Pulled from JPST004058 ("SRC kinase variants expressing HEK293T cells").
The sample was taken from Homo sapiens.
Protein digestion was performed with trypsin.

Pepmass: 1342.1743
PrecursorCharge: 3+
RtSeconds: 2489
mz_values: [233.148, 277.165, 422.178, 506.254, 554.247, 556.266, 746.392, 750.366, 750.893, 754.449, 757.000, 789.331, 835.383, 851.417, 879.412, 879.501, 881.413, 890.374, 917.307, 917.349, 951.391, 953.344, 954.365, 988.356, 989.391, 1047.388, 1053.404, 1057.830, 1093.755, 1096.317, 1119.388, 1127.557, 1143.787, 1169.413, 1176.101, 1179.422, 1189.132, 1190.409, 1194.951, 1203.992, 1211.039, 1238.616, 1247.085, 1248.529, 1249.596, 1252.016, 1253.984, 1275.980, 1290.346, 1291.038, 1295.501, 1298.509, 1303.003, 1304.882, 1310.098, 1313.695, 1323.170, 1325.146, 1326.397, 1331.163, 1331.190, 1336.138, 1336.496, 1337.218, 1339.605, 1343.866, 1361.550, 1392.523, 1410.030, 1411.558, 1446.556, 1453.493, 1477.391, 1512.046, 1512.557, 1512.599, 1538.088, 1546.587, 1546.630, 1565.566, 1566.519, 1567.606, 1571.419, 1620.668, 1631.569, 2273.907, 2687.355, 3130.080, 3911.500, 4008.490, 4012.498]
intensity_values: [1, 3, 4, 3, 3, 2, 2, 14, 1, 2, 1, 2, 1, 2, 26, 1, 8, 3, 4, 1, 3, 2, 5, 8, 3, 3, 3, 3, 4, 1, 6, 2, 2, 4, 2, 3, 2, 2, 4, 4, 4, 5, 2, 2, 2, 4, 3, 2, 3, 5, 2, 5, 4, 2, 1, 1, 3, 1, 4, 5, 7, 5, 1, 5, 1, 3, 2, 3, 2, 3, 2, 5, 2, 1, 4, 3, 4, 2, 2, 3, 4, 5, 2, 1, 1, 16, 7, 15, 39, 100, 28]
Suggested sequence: EETPPPVEPEEEEDT[Phospho]EDAGLDDWEAM[Oxidation]AS[Phospho]DEETEK
Match probability: 45%
Not ruled out: EETPPPVEPEEEEDT[Phospho]EDAGLDDWEAM[Oxidation]ASDEET[Phospho]EK (10%); EETPPPVEPEEEEDT[Phospho]EDAGLDDW[Oxidation]EAMAS[Phospho]DEETEK (5%); something unlisted (40%)
Positional isomers that this scan does not fully resolve.
Observed mass: 4023.501 Da
Fragment ions (best match): 879.412 = b8, 2273.907 = b20, 750.366 = b7, 988.356 = y8, 1336.138 = parent-H2O^3+, 917.307 = y7, 554.247 = b5, 890.374 = y8-H3PO4, 506.254 = y4, 851.417 = a8, 1336.496 = parent-NH3^3+